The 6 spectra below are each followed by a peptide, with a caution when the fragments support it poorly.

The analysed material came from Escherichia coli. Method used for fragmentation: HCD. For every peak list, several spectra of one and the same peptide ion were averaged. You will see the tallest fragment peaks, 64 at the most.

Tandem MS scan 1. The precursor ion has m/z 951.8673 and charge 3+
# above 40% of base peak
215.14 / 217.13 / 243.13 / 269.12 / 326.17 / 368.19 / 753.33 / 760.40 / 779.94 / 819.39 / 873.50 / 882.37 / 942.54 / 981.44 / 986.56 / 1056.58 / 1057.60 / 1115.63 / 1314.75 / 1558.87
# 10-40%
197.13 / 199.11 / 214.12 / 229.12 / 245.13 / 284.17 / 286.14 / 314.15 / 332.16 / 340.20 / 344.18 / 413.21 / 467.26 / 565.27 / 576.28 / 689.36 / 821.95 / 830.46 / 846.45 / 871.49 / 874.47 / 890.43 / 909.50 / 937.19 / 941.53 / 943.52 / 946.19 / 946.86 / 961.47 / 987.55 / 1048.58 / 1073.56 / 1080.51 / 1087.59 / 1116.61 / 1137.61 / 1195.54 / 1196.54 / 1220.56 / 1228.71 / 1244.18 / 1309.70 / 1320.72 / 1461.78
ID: PTNSILLRE[Carbamidomethyl]ITPFSLGALIALYEHK, high
Elemental formula: C132H213N33O37 | Taxon: Escherichia coli
Interpreted peaks:
m/z 199.11: b2
m/z 284.17: y2
m/z 314.15: int(PFS-H2O)
m/z 332.16: int(PFS)
m/z 413.21: y3
m/z 576.28: y4
m/z 689.36: y5
m/z 760.40: y6
m/z 779.94: y14^2+
m/z 821.95: y15-NH3^2+
m/z 830.46: y15^2+
m/z 873.50: y7
m/z 946.19: p-NH3^3+
m/z 986.56: y8
m/z 987.55: y8 isotope
m/z 1057.60: y9
m/z 1314.75: y12
m/z 1461.78: y13
m/z 1558.87: y14

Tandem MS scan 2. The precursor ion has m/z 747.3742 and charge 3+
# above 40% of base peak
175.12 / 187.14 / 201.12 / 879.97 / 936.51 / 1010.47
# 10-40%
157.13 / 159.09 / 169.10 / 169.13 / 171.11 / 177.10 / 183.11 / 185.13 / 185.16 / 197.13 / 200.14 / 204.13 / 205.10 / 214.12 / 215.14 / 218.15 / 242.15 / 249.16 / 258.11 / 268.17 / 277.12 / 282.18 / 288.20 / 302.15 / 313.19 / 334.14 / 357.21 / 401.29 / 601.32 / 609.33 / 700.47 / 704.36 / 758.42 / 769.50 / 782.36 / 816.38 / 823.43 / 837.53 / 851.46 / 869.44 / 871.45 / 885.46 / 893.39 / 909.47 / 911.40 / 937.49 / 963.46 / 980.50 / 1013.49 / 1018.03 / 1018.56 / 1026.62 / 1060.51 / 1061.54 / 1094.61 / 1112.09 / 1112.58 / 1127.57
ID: ATLAANGVEGEVF[Deamidated]ASNVFSEVK, high
Elemental formula: C99H154N24O35 | Taxon: Escherichia coli
Interpreted peaks:
m/z 268.17: b3-H2O
m/z 357.21: b4
m/z 609.33: y5
m/z 909.47: y8
m/z 980.50: y9
m/z 1013.49: b11

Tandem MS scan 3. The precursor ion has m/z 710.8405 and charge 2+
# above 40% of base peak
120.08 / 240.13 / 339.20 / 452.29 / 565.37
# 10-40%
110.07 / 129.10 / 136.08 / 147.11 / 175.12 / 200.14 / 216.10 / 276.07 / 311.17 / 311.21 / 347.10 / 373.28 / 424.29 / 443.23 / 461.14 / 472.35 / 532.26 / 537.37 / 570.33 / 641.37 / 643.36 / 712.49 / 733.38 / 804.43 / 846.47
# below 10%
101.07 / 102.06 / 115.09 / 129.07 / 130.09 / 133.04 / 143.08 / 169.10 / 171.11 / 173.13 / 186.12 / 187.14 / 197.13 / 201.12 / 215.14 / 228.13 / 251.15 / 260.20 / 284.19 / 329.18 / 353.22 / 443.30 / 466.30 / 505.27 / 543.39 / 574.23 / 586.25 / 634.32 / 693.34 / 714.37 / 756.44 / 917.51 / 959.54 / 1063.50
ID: C[Carbamidomethyl]DAN[Deamidated]IIVETASAR, high
Elemental formula: C57H97N17O23S | Taxon: Escherichia coli
Interpreted peaks:
m/z 102.06: immonium E
m/z 133.04: a1
m/z 175.12: y1
m/z 276.07: b2
m/z 347.10: b3
m/z 505.27: y5
m/z 634.32: y6
m/z 733.38: y7
m/z 846.47: y8
m/z 959.54: y9

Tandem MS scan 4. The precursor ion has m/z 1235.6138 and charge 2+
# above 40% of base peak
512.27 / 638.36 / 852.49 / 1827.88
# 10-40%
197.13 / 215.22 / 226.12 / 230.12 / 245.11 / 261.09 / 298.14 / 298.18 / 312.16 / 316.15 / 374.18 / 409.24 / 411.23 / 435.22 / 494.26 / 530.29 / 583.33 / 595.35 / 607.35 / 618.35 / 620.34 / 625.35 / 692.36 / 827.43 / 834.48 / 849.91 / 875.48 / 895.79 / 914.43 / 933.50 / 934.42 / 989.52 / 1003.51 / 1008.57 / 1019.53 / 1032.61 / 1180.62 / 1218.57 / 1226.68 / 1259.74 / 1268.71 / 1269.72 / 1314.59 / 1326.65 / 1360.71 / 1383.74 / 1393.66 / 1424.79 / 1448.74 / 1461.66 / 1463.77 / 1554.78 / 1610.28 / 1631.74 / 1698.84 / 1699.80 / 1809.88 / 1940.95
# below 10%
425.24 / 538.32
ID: DVTLTLPVGLFTC[Glutathione]ITGVSGSGK, high
Elemental formula: C106H176N26O37S2 | Taxon: Escherichia coli
Interpreted peaks:
m/z 298.14: b3-H2O
m/z 316.15: b3
m/z 411.23: b4-H2O
m/z 435.22: y5
m/z 512.27: b5-H2O
m/z 530.29: b5
m/z 625.35: b6-H2O
m/z 692.36: y8
m/z 914.43: y16^2+
m/z 1314.59: y11
m/z 1461.66: y12
m/z 1631.74: y14
m/z 1809.88: y16-H2O
m/z 1827.88: y16
m/z 1940.95: y17

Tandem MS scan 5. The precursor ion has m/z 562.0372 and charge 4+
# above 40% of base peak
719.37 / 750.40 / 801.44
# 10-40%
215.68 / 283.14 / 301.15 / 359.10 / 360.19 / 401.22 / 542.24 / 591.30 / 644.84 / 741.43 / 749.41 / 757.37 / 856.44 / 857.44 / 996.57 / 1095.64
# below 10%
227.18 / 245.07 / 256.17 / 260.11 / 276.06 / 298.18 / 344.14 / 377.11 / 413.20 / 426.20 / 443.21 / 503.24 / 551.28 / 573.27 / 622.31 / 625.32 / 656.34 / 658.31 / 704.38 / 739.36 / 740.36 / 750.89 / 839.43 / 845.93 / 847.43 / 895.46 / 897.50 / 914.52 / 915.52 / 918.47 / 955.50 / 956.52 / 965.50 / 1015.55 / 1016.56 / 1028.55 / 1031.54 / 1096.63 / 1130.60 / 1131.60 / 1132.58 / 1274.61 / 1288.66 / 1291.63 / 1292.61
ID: NSVIDEVVVC[Carbamidomethyl]DTIPLSDEIK, very high
Elemental formula: C96H161N23O36S | Taxon: Escherichia coli
Interpreted peaks:
m/z 283.14: b3-H2O
m/z 298.18: int(PLS)
m/z 301.15: b3
m/z 344.14: int(DEV)
m/z 359.10: int(C[Carbamidomethyl]DT-H2O)
m/z 377.11: int(C[Carbamidomethyl]DT)
m/z 401.22: y7^2+
m/z 413.20: int(PLSD)
m/z 443.21: int(DEVV)
m/z 542.24: int(PLSDE)
m/z 591.30: y5
m/z 658.31: b6
m/z 704.38: y6
m/z 739.36: b7-H2O
m/z 740.36: b7-NH3
m/z 757.37: b7
m/z 801.44: y7
m/z 839.43: b8-NH3
m/z 856.44: b8
m/z 897.50: y8-NH3
m/z 914.52: y8
m/z 915.52: y8 isotope
m/z 955.50: b9
m/z 1015.55: y9
m/z 1016.56: y9 isotope
m/z 1130.60: y10
m/z 1131.60: y10 isotope
m/z 1132.58: y10 2nd isotope

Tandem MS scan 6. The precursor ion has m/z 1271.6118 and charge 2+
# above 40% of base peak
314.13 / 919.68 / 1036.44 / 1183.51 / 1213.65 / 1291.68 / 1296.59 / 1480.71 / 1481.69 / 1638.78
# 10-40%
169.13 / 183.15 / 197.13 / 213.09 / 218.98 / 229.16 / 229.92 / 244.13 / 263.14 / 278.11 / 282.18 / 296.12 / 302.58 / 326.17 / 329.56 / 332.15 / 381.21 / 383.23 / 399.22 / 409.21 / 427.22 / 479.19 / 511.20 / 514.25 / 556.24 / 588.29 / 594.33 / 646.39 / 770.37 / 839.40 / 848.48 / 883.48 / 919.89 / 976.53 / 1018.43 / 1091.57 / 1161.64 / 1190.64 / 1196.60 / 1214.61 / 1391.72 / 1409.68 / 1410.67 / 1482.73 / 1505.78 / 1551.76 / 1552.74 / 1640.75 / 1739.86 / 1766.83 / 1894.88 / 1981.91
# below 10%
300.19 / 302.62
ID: ETTISQQSAAILFC[Carbamidomethyl]VEGDATLC[Carbamidomethyl]K, low
Interpreted peaks:
m/z 213.09: b2-H2O
m/z 314.13: b3-H2O
m/z 332.15: b3
m/z 427.22: b4-H2O
m/z 514.25: b5-H2O
m/z 770.37: b7-H2O